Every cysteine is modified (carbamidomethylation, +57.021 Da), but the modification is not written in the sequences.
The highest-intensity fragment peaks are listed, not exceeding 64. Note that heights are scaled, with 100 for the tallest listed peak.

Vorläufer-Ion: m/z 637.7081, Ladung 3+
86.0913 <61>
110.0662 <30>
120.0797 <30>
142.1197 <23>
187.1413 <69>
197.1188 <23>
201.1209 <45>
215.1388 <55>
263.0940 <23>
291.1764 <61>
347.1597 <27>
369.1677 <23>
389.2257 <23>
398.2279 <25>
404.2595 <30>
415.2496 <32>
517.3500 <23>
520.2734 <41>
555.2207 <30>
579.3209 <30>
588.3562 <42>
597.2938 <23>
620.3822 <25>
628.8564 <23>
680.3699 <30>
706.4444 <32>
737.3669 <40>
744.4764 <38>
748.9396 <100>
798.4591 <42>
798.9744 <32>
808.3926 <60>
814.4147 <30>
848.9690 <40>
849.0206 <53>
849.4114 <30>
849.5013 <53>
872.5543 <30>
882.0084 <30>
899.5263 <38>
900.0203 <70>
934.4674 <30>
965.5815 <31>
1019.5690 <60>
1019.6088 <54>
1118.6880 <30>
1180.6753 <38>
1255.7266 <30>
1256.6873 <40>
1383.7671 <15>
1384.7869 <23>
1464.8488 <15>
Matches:
#1 ITTVIQHVFQNLILGSK 90%
PTMs: none; Chemical formula: C88H147N23O24; Calculated monoisotopic mass: 1910.0989 Da; Precursor error: +1.8 ppm; Share of listed intensity explained: 28%; Backbone bonds with an ion: 7 of 16; Protein: Centromere protein H (CENPH, Q9H3R5); Neutral mass: 1910.102 Da; Order taken from the database: H7-V8, F9-K17
Annotated peaks:
86.0913 <61> "?"
110.0662 <30> "?"
120.0797 <30> "imm(F)"
142.1197 <23> "?"
187.1413 <69> "a2"
197.1188 <23> "?"
201.1209 <45> "?"
215.1388 <55> "b2"
263.0940 <23> "?"
291.1764 <61> "?"
347.1597 <27> "?"
369.1677 <23> "?"
389.2257 <23> "?"
398.2279 <25> "?"
404.2595 <30> "?"
415.2496 <32> "b4"
517.3500 <23> "?"
520.2734 <41> "?"
555.2207 <30> "?"
579.3209 <30> "?"
588.3562 <42> "?"
597.2938 <23> "?"
620.3822 <25> "?"
628.8564 <23> "?"
680.3699 <30> "?"
706.4444 <32> "?"
737.3669 <40> "?"
744.4764 <38> "?"
748.9396 <100> "y13^2+"
798.4591 <42> "y14^2+"
798.9744 <32> "?"
808.3926 <60> "?"
814.4147 <30> "?"
848.9690 <40> "?"
849.0206 <53> "?"
849.4114 <30> "?"
849.5013 <53> "?"
872.5543 <30> "?"
882.0084 <30> "?"
899.5263 <38> "y16^2+"
900.0203 <70> "y16^2+ M+1"
934.4674 <30> "?"
965.5815 <31> "?"
1019.5690 <60> "y9"
1019.6088 <54> "?"
1118.6880 <30> "?"
1180.6753 <38> "?"
1255.7266 <30> "y11"
1256.6873 <40> "?"
1383.7671 <15> "y12"
1384.7869 <23> "?"
1464.8488 <15> "?"

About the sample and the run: Species of origin: Homo sapiens. Proteolysis was carried out with trypsin. Which instrument? TripleTOF 5600.